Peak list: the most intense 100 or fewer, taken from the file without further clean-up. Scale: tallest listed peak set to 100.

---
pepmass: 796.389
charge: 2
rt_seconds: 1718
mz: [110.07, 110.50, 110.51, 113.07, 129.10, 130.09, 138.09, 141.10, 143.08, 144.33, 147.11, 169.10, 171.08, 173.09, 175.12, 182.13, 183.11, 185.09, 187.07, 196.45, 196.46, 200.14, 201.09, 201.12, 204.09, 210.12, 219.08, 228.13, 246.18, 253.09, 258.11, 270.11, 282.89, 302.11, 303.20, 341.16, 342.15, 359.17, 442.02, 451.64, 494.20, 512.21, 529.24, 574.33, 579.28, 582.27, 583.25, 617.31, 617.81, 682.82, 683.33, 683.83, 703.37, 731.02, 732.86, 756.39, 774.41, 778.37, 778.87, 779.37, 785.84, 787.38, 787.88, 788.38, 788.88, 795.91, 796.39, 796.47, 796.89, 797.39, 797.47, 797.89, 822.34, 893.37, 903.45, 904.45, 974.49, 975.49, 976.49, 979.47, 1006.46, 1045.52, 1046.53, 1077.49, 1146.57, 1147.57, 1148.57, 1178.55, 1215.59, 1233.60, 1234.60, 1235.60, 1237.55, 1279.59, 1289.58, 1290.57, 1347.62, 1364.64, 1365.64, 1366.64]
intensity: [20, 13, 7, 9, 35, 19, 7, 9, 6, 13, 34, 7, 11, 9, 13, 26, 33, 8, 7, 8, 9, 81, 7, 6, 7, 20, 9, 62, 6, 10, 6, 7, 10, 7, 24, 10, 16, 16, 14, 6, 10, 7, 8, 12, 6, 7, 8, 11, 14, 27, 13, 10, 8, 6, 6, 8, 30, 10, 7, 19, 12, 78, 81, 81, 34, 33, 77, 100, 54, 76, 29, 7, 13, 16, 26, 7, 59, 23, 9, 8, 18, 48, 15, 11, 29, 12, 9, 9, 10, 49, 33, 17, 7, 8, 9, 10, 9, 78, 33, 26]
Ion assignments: 147.11: y1, 246.18: y2, 303.20: y3, 574.33: y5, 703.37: y6, 774.41: y7, 903.45: y8, 974.49: y9, 1045.52: y10, 1146.57: y11, 1233.60: y12, 617.31: y12(2+), 1364.64: y13, 682.82: y13(2+), 228.13: b2, 359.17: b3, 129.10: y1-H2O, 130.09: y1-NH3, 756.39: y7-H2O, 1215.59: y12-H2O, 1347.62: y13-NH3, 210.12: b2-H2O, 341.16: b3-H2O, 342.15: b3-NH3, 529.24: b5-H2O, 200.14: a2, 787.38: prec-H2O(2+), 796.39: prec(2+), 143.08: int AA, 173.09: int TA, 201.09: int AE, 219.08: int MS, 617.81: y12(2+) isotope, 683.33: y13(2+) isotope, 683.83: y13(2+) 2nd isotope, 787.88: prec-H2O(2+) isotope, 788.38: prec-H2O(2+) 2nd isotope, 788.88: prec-H2O(2+) 3rd isotope, 796.89: prec(2+) isotope, 797.39: prec(2+) 2nd isotope, 797.89: prec(2+) 3rd isotope, 904.45: y8 isotope, 975.49: y9 isotope, 976.49: y9 2nd isotope, 1046.53: y10 isotope, 1147.57: y11 isotope, 1148.57: y11 2nd isotope, 1234.60: y12 isotope, 1235.60: y12 2nd isotope, 1365.64: y13 isotope, 1366.64: y13 2nd isotope
Potential peptides:
#1 QVMSTAAEAERDGVK - almost certain
PTMs: none; Formula: C64H110N20O25S; Theoretical neutral mass: 1590.7672 Da; Protein: E2 ubiquitin-conjugating enzyme (ube2r2, A0A671U219); Residues: 173-187; Organism: Sparus aurata; Order not shown by the fragments: Q1-V2, R11-D12

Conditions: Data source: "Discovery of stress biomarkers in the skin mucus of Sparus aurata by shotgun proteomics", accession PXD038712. Sample organism: Sparus aurata. The proteins underwent trypsin digestion. Instrument of acquisition: Q Exactive.